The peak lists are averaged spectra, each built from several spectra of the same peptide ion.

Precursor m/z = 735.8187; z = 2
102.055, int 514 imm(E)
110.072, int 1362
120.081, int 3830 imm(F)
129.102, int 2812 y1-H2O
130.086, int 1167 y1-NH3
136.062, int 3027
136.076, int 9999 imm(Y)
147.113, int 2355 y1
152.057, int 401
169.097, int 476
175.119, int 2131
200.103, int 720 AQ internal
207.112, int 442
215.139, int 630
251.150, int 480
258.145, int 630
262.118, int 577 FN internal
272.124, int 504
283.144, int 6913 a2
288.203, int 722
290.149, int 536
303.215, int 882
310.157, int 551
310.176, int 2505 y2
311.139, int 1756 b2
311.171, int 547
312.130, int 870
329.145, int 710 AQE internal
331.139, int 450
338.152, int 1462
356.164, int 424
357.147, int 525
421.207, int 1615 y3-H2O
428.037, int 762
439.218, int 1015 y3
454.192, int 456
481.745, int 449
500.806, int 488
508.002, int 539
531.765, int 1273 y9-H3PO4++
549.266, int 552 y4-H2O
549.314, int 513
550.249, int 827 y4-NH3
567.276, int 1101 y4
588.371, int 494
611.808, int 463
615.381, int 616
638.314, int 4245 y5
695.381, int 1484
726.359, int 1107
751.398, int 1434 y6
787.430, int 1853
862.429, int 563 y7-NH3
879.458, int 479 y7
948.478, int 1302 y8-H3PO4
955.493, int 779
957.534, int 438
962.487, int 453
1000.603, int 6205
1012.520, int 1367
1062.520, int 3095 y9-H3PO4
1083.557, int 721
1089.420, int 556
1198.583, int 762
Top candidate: YFNS(+79.97)QIAQEYK 99%
PTMs: phosphorylation on S4
Elemental formula: C64H92N15O23P
Explained intensity: 58%
Backbone bonds with an ion: 8 of 10

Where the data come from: Sampled organism(s): Escherichia coli. Fragmentation = HCD.